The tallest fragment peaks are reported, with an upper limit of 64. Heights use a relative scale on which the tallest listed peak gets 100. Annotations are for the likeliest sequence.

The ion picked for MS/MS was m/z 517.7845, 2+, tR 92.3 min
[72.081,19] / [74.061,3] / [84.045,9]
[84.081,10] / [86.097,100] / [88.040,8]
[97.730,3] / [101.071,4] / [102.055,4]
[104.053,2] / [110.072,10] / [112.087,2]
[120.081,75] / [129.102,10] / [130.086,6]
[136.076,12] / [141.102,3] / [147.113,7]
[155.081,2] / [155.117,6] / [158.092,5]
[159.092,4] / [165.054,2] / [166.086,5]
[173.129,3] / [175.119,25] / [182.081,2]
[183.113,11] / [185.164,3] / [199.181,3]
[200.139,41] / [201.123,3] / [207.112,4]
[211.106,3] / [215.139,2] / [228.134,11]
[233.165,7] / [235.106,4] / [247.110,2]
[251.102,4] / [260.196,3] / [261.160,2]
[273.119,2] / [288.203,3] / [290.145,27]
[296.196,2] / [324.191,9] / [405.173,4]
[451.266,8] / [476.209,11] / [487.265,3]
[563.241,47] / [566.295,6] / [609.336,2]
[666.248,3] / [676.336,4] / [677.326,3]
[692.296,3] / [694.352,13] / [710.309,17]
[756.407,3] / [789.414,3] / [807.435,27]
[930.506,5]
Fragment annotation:
* 175.119 = y1
* 288.203 = y2
* 451.266 = y3
* 566.295 = y4
* 694.352 = y5
* 807.435 = y6
* 228.134 = b2
* 158.092 = y1-NH3
* 676.336 = y5-H2O
* 677.326 = y5-NH3
* 211.106 = b2-NH3
* 324.191 = b3-NH3
* 200.139 = a2
* 84.045 = imm Q-NH3
* 86.097 = imm L/I
* 88.040 = imm D
* 101.071 = imm Q
* 112.087 = imm R-NH3
* 136.076 = imm Y
Suggested sequence: NIIQDYIR, very high
Mods: none
Molecular formula: C46H75N13O14
Theoretical neutral mass: 1033.5556 Da
Precursor mass error: -1.2 ppm
Bond coverage: 6 of 7
Measured neutral mass: 1033.554 Da
Order not fixed by the main ion series: N1-I2

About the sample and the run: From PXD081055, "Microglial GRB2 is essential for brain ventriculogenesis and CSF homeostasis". The material is from Mus musculus. The sample: material: whole brain; genotype: microglia-specific Grb2 knockout (Cx3cr1-Cre Grb2 fl/fl); health: hydrocephalus. The proteins had been digested by trypsin. Note that the data were acquired on Q Exactive Plus with HCD fragmentation.